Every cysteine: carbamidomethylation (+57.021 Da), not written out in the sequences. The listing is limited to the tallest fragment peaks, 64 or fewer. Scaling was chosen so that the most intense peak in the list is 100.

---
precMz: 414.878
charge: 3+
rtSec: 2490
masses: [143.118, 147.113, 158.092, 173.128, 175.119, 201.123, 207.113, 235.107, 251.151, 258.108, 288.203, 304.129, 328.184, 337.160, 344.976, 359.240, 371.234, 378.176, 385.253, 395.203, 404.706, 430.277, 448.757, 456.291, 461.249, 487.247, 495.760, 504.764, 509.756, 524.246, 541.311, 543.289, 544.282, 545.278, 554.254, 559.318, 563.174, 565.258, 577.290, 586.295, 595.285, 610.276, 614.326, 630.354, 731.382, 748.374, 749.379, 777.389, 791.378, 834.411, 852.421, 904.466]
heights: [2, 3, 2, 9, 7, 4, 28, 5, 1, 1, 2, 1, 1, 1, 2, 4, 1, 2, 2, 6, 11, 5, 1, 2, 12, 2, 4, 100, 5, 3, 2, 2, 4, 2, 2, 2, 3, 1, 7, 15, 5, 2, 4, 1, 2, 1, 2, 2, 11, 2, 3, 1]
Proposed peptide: AYSLGRAEYGR, probability 99%
Mods: none
Elemental formula: C54H83N17O17
Monoisotopic mass: 1241.6153 Da
Share of listed intensity explained: 76%
From protein: Regulator of chromosome condensation (RCC1, P18754)
Order taken from the database: G5-R6, Y9-G10
Fragment assignments: 158.09 is y1-NH3, 173.13 is internal SL-CO, 175.12 is y1, 201.12 is internal SL, 207.11 is a2, 235.11 is b2, 304.13 is b3-H2O, 378.18 is y3-NH3, 395.20 is y3, 404.71 is y7^2, 461.25 is y8^2, 495.76 is y9-H2O^2, 504.76 is y9^2, 524.25 is y4, 577.29 is y10-H2O^2, 586.30 is y10^2, 595.29 is y5, 791.38 is y7-NH3, 904.47 is y8-NH3

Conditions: The origin of the sample is Homo sapiens. The sample: strain: NB4; material: cells; medium: RPMI-1640; method: label-free nanoLC-MS/MS, Q Exactive, Top10 HCD. The protease here was trypsin. Fragmented by HCD.